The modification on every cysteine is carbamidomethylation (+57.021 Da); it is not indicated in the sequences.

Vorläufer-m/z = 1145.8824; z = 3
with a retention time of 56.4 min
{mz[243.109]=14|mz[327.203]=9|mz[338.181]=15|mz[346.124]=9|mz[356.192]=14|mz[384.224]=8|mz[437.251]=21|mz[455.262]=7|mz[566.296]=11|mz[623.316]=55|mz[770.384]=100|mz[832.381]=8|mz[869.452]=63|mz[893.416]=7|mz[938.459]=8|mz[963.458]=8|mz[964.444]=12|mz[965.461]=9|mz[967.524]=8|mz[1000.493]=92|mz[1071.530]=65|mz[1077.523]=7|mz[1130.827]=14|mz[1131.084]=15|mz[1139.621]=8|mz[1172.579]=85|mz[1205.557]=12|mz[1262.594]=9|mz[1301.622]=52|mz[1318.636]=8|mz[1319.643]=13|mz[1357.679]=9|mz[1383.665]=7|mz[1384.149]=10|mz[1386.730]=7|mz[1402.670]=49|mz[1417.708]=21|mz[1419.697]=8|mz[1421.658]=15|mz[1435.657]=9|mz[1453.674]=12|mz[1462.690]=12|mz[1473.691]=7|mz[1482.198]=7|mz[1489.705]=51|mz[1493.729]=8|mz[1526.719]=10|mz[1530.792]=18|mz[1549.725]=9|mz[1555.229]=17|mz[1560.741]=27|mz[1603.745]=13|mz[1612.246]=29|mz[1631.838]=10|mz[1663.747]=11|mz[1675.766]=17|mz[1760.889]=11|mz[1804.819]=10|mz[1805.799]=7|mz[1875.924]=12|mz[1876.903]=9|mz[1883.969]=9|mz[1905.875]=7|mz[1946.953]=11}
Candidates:
1) IVNGAGGTEIARYDLTEDASTETAMVFGEVYR (almost certain)
Calculated mass: 3434.6300 Da | Explained intensity: 81% | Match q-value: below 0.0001 | Protein: Tellurium resistance protein terE (terE, Q0RDE6) | Residues: 131-162 | Precursor neutral mass: 3434.625 Da | Residues the ladder does not order: I1-V2, G7-T8, E9-I10, A11-R12, Y13-D14, Y31-R32
Ion assignments:
243.109 int(NGA)
327.203 b3
338.181 y2
346.124 int(TED)
384.224 b4
437.251 y3
455.262 b5
566.296 y4
623.316 y5
770.384 y6
869.452 y7
938.459 b18++
965.461 b19-NH3++
1000.493 y8
1071.530 y9
1139.621 b12
1172.579 y10
1262.594 y22++
1301.622 y11
1383.665 y24++
1402.670 y12
1417.708 b14
1453.674 y26-H2O++
1462.690 y26++
1482.198 y27-H2O++
1489.705 y13
1526.719 y28++
1530.792 b15
1549.725 b30++
1555.229 y29++
1560.741 y14
1603.745 y30-NH3++
1612.246 y30++
1631.838 b16
1675.766 y15
1760.889 b17
1804.819 y16
1875.924 b18
1905.875 y17
1946.953 b19

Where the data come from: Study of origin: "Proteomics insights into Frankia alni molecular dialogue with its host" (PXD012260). The sample derives from Frankia alni ACN14a. Sample details: strain: ACN14a. Proteins were subjected to digestion with trypsin. Spectrometer: Q Exactive.